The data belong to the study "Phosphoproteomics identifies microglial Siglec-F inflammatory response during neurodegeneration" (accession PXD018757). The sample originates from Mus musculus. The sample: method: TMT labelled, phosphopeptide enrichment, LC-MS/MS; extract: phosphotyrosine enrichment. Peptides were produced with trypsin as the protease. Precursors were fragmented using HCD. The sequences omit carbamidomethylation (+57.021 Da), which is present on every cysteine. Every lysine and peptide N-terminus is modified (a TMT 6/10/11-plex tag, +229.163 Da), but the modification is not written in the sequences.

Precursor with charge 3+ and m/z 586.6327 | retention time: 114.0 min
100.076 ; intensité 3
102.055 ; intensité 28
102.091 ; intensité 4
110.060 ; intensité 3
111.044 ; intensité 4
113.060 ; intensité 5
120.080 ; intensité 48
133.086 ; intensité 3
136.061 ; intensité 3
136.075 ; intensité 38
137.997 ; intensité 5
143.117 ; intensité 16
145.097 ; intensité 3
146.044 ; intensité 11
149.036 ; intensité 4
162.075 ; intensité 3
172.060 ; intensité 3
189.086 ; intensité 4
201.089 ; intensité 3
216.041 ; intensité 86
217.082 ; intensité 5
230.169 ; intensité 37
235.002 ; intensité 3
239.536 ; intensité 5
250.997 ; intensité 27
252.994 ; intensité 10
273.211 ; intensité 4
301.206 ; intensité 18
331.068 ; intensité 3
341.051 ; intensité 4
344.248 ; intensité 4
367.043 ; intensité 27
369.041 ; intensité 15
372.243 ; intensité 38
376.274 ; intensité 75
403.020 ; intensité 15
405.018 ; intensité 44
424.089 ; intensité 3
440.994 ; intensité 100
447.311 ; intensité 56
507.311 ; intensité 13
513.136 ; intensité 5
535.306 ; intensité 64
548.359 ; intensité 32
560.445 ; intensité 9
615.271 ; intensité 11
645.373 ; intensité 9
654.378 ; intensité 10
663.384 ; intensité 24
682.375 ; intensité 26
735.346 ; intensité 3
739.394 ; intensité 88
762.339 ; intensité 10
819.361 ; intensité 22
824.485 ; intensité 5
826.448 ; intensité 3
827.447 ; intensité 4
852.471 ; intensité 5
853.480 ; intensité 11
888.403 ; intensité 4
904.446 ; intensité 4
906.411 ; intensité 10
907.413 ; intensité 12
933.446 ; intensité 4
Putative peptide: AAYFGIY[+79.9663]DTAK
Certainty: firm, 99%
Chemical formula: C74[13C]8H123N14[15N]2O24P; Monoisotopic mass: 1756.8843 Da; Precursor mass error: -4.6 ppm; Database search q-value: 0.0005; Observed mass: 1756.876 Da
Matched peaks: 120.080 = imm(F), 136.075 = imm(Y), 189.086 = internal DT-CO, 216.041 = imm(Y(ph)), 217.082 = internal DT, 230.169 = intact tag, 273.211 = a1, 301.206 = b1, 344.248 = a2, 372.243 = b2, 376.274 = y1, 447.311 = y2, 507.311 = a3, 535.306 = b3, 548.359 = y3, 645.373 = y4-H2O, 654.378 = a4, 663.384 = y4, 682.375 = b4, 739.394 = b5, 824.485 = a6, 852.471 = b6, 888.403 = y5-H2O, 906.411 = y5